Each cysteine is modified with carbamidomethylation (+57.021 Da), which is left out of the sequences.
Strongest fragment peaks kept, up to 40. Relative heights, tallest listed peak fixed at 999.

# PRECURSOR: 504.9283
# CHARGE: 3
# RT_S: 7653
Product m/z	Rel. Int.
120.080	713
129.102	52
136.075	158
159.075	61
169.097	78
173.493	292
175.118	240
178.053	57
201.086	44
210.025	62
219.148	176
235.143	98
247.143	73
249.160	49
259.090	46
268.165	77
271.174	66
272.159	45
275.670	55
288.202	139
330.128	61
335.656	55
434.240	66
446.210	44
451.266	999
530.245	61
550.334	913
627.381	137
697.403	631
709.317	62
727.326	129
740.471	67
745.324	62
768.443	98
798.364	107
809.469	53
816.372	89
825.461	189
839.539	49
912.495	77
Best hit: TGIEEASGAFVYLR
Est. probability: 0.99
Precursor error: +0.7 ppm
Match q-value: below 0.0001
Source protein: Tyrosine-protein phosphatase non-receptor type 6 (Ptpn6, P29351)
Protein positions: 197-210
Taxon: Mus musculus
Measured neutral mass: 1511.763 Da
Fragment assignments:
m/z 120.080: imm F
m/z 136.075: imm Y
m/z 159.075: b2
m/z 175.118: y1
m/z 201.086: int(EA)
m/z 219.148: int(FV-CO)
m/z 247.143: int(FV)
m/z 259.090: int(EE)
m/z 271.174: y2-NH3
m/z 272.159: b3
m/z 275.670: y4++
m/z 288.202: y2
m/z 330.128: int(EEA)
m/z 434.240: y3-NH3
m/z 451.266: y3
m/z 530.245: b5
m/z 550.334: y4
m/z 697.403: y5
m/z 727.326: b8-H2O
m/z 768.443: y6
m/z 798.364: b9-H2O
m/z 816.372: b9
m/z 825.461: y7
m/z 912.495: y8

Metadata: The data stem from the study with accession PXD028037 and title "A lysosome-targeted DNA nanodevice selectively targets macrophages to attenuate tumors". The sample material stems from Mus musculus. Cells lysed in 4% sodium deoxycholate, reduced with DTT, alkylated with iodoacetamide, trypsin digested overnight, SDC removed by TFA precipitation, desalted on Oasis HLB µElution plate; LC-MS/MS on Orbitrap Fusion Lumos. Cleaved with trypsin. Tandem mass spectra were obtained on Orbitrap Fusion Lumos by means of HCD fragmentation.